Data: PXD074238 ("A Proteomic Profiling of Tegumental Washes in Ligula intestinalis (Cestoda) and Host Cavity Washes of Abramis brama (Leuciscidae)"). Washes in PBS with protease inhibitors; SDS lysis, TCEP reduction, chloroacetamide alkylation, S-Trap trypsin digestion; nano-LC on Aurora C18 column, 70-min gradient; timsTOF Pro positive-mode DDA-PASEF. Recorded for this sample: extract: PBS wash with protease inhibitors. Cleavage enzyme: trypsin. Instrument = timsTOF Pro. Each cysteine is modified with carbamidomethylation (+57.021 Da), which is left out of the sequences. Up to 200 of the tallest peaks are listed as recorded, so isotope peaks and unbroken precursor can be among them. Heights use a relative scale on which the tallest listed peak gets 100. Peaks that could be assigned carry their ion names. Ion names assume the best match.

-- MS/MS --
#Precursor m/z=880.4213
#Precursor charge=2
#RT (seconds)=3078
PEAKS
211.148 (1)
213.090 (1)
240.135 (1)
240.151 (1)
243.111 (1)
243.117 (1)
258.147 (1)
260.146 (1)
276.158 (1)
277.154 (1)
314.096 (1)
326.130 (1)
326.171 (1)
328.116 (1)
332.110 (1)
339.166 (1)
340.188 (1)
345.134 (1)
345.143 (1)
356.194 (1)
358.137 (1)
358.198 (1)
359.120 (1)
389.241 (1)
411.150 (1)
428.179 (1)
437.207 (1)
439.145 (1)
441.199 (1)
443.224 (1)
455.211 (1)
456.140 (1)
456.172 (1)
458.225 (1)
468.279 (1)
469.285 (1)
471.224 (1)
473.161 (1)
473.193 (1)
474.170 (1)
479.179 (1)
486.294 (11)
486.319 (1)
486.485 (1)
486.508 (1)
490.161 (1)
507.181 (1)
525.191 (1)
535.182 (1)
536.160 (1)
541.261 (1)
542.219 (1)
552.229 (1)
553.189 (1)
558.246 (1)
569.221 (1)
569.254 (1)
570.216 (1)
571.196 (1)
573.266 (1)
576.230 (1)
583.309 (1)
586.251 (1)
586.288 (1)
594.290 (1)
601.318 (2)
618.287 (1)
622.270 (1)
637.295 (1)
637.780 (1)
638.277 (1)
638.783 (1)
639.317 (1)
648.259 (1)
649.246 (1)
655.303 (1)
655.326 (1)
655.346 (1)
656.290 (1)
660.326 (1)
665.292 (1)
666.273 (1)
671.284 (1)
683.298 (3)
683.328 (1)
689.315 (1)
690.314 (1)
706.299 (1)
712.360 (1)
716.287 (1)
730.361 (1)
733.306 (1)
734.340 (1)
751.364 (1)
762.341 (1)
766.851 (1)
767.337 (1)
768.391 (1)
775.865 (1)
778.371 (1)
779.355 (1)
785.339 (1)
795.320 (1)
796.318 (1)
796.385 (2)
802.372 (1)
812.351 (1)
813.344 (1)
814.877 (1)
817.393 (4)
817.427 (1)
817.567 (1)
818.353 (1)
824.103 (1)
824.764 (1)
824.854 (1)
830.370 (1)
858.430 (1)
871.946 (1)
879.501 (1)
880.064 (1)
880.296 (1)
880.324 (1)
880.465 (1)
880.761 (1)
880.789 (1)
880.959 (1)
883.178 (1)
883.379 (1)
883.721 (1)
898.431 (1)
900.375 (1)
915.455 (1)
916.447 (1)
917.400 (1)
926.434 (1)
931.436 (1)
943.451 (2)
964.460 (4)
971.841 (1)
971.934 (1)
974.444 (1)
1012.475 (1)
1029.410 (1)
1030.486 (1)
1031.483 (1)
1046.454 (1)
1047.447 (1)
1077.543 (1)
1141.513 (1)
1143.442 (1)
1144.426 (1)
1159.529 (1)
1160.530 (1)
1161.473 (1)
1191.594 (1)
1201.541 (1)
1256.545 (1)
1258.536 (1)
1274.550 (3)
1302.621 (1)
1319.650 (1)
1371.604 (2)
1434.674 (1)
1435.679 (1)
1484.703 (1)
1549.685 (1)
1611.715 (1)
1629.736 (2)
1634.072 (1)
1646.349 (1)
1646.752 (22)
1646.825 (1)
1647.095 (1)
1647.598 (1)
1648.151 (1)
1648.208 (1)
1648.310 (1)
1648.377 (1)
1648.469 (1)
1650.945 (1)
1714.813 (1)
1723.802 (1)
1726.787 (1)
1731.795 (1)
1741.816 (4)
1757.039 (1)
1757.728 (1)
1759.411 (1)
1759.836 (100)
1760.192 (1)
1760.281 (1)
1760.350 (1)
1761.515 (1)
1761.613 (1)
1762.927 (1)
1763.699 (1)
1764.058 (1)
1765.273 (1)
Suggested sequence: unknown
Observed mass: 1758.828 Da